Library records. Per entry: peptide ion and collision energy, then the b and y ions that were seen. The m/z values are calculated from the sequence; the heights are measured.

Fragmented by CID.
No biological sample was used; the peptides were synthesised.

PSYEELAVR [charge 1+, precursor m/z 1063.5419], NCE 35
345.224	8	y3
348.155	7	b3
458.309	75	y4
477.198	32	b4
587.351	100	y5
606.241	55	b5
716.394	11	y6
719.325	45	b6
790.362	85	b7
879.457	28	y7
889.430	46	b8
966.489	32	y8

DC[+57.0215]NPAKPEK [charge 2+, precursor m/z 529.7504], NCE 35
276.155	12	y2
335.200	3	y6++
343.650	3	b6++
373.208	31	y3
390.108	12	b3
392.176	3	b7++
472.237	100	y8++
487.161	18	b4
501.303	16	y4
558.198	9	b5
572.340	1	y5
669.393	42	y6
686.293	11	b6
783.436	15	y7
912.388	7	b8

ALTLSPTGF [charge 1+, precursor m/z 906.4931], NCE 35
324.155	3	y3
421.208	100	y4
486.292	9	b5
508.240	38	y5
583.345	4	b6
621.324	9	y6
684.393	6	b7
722.372	14	y7
741.414	16	b8

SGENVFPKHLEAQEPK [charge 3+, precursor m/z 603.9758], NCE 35
244.166	13	y2
274.103	3	b3
373.208	2	y3
388.146	4	b4
407.719	3	y7++
476.248	9	y8++
487.215	13	b5
498.749	2	b9++
501.267	2	y4
540.296	10	y9++
555.291	6	b10++
572.304	11	y5
588.822	34	y10++
619.812	2	b11++
634.283	5	b6
655.330	2	b12++
662.356	100	y11++
701.346	18	y6
711.891	26	y12++
719.360	3	b13++
768.912	46	y13++
783.881	33	b14++
814.430	10	y7
832.407	2	b15++
833.433	9	y14++
861.944	4	y15++
951.489	8	y8
996.490	1	b9
1176.637	2	y10

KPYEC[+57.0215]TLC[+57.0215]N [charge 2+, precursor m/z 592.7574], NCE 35
226.155	7	b2
293.091	40	y2
389.218	7	b3
390.173	6	b6++
406.175	8	y3
446.715	6	b7++
507.223	6	y4
518.261	22	b4
526.731	32	b8++
667.254	11	y5
678.292	11	b5
779.339	16	b6
796.296	7	y6
892.423	100	b7
959.360	10	y7
1052.454	63	b8
1056.412	5	y8

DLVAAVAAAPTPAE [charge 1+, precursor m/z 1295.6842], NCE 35
470.261	2	b5
514.251	6	y5
569.329	2	b6
585.288	14	y6
640.366	6	b7
656.325	5	y7
711.404	23	b8
727.362	8	y8
782.441	100	b9
826.430	1	y9
897.468	2	y10
980.541	15	b11
1148.631	13	b13

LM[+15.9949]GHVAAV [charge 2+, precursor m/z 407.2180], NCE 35
118.086	5	y1
189.123	26	y2
260.160	4	y3
261.127	5	b2
277.641	3	b5++
313.160	28	b6++
348.679	100	b7++
350.676	1	y7++
359.229	4	y4
455.207	8	b4
553.309	18	y6
554.276	19	b5
625.313	44	b6
696.350	51	b7
700.345	6	y7

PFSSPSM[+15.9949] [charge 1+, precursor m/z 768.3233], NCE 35
245.128	3	b2
253.085	9	y2
332.160	10	b3
350.138	100	y3
419.193	16	b4
437.170	22	y4
516.245	7	b5
524.202	32	y5
603.277	18	b6
671.271	5	y6

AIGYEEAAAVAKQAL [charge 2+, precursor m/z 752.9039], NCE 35
331.198	6	y3
405.213	1	b4
459.293	23	y4
530.330	35	y5
534.256	3	b5
587.809	3	b12++
629.398	23	y6
651.838	23	b13++
660.843	5	y13++
663.298	4	b6
687.357	100	b14++
700.435	17	y7
717.385	2	y14++
734.336	5	b7
771.472	9	y8
805.373	13	b8
842.509	7	y9
876.410	21	b9
971.552	7	y10
975.478	40	b10
1046.515	27	b11
1100.595	7	y11
1174.610	13	b12
1302.669	10	b13
1320.679	3	y13
1373.706	1	b14

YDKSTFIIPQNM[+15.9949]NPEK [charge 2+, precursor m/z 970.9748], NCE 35
373.208	15	y3
407.193	5	b3
487.251	9	y4
494.225	4	b4
543.766	5	y9++
595.272	9	b5
597.314	4	b10++
600.308	4	y10++
634.286	7	y5
654.335	4	b11++
673.842	2	y11++
724.366	11	y12++
727.853	5	b12++
742.341	29	b6
748.329	20	y6
767.882	4	y13++
784.874	4	b13++
831.930	35	y14++
833.401	9	b14++
855.425	65	b7
876.388	18	y7
889.443	9	y15++
897.922	13	b15++
973.441	9	y8
1065.562	2	b9
1086.525	100	y9
1193.620	13	b10
1199.609	35	y10
1307.663	4	b11
1346.677	20	y11
1447.725	20	y12
1454.698	4	b12
1534.757	11	y13
1568.741	7	b13

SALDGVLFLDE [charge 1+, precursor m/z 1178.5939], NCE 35
376.171	2	y3
444.209	1	b5
523.240	6	y4
543.277	15	b6
636.324	27	y5
656.361	33	b7
735.392	3	y6
792.414	13	y7
803.430	86	b8
907.441	9	y8
916.514	100	b9
1020.525	15	y9
1031.541	83	b10
1091.562	2	y10

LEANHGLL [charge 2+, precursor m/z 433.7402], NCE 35
132.102	9	y1
243.134	44	b2
245.186	2	y2
302.207	2	y3
311.651	2	b6++
314.171	4	b3
368.193	19	b7++
377.198	6	y7++
428.214	3	b4
439.266	3	y4
553.309	8	y5
565.273	3	b5
622.294	7	b6
624.346	100	y6
735.378	59	b7
753.389	11	y7

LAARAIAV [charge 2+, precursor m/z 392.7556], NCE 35
118.086	14	y1
185.128	24	b2
189.123	51	y2
256.166	2	b3
298.698	6	b6++
302.207	3	y3
334.216	43	b7++
373.245	1	y4
412.267	3	b4
483.304	7	b5
529.346	5	y5
596.388	100	b6
600.383	57	y6
667.425	84	b7
671.420	9	y7